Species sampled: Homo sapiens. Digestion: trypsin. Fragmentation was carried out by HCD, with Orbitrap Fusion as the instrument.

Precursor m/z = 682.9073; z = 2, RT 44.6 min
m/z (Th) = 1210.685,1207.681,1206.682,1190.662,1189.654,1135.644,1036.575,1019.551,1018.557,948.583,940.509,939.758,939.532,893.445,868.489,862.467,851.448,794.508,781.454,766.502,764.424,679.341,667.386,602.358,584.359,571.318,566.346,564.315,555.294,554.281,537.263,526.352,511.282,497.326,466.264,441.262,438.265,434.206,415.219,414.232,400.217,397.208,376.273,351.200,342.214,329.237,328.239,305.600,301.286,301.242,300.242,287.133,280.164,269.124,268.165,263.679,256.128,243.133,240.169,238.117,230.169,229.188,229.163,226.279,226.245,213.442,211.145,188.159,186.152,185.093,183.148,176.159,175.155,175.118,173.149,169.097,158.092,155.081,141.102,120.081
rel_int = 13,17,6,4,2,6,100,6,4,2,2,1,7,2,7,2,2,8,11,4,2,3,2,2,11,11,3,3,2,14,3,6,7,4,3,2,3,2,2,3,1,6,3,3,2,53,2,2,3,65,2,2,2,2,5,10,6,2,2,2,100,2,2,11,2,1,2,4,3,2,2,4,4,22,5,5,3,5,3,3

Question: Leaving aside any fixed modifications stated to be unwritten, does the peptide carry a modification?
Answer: Yes, the following: a TMT 6/10/11-plex tag on the N-terminus.

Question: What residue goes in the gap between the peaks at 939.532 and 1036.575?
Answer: Observed difference: 97.043. Matching residue: proline (P). Residue mass: 97.053.

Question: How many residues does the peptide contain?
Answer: The peptide has 11 residues.

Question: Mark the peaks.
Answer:
- PA-CO internal, 141.10
- PG internal, 155.08
- y1-NH3, 158.09
- PA internal, 169.10
- y1, 175.12
- PL-CO internal, 183.15
- SP internal, 185.09
- PL internal, 211.15
- tag ion, 230.17
- PAS-H2O internal, 238.12
- LE internal, 243.13
- PAS internal, 256.13
- LPG internal, 268.17
- y2-NH3, 287.13
- a1, 301.24
- b1, 329.24
- PGLE internal, 397.21
- y3-NH3, 400.22
- PASPL internal, 466.26
- b3, 497.33
- b4-H2O, 566.35
- y5, 571.32
- b4, 584.36
- y7-NH3, 764.42
- y7, 781.45
- y8, 868.49
- y9, 939.53
- y10-H2O, 1018.56
- y10-NH3, 1019.55
- y10, 1036.58

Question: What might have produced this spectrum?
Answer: [+229.1629]-VPASPLPGLER, probability 99%

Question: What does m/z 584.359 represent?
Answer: m/z: 584.359 | Ion: b4 | Description: the first 4 residues (VPAS), charge 1+

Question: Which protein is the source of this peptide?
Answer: Serine/threonine-protein kinase MARK2 (MARK2, Q7KZI7), residues 453 to 463.